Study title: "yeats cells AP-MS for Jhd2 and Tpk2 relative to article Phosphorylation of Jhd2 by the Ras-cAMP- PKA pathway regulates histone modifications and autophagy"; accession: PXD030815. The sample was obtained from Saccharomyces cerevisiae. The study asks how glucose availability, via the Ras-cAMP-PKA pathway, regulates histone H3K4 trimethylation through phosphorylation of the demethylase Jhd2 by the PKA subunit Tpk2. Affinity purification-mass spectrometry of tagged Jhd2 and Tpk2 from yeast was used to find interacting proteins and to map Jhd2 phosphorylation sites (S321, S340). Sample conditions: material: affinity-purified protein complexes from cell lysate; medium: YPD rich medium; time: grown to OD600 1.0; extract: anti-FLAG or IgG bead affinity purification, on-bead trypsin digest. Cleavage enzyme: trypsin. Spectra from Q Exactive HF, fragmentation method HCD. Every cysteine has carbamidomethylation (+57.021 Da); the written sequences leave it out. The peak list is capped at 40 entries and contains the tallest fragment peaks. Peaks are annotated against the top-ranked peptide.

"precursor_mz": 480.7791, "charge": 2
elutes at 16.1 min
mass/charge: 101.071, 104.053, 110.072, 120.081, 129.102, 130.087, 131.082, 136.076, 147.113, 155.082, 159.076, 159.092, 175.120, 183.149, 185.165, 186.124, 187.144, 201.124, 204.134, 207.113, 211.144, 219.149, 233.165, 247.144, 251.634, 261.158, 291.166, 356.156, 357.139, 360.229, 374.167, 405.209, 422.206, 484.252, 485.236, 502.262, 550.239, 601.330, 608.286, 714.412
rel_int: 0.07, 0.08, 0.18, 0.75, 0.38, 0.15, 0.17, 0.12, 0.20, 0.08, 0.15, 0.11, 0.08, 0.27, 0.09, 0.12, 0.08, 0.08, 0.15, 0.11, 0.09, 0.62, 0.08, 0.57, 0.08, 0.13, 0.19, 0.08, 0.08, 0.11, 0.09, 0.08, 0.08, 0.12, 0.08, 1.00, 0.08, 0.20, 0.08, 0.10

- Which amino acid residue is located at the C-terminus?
  K = lysine.

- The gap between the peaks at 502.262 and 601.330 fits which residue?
  Peak-to-peak difference 99.068; matches valine (V), residue mass 99.068.

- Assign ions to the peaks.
  imm. F (120.081) | y1-H2O (129.102) | y1-NH3 (130.087) | y1 (147.113) | int(PG) (155.082) | a2 (219.149) | b2 (247.144) | y5(2+) (251.634) | y2 (261.158) | int(PGSN) (356.156) | b3 (360.229) | y4 (405.209) | y5-H2O (484.252) | y5-NH3 (485.236) | y5 (502.262) | y6 (601.330) | y7 (714.412)

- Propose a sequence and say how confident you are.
  VFIVPGSNK
Match probability: 0.99
Alternative assignments: none

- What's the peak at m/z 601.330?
  That's y6 at m/z 601.330, in other words the last 6 residues (VPGSNK), charge 1+.

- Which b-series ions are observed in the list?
  b2 and b3.

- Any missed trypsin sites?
  Missed sites: 0.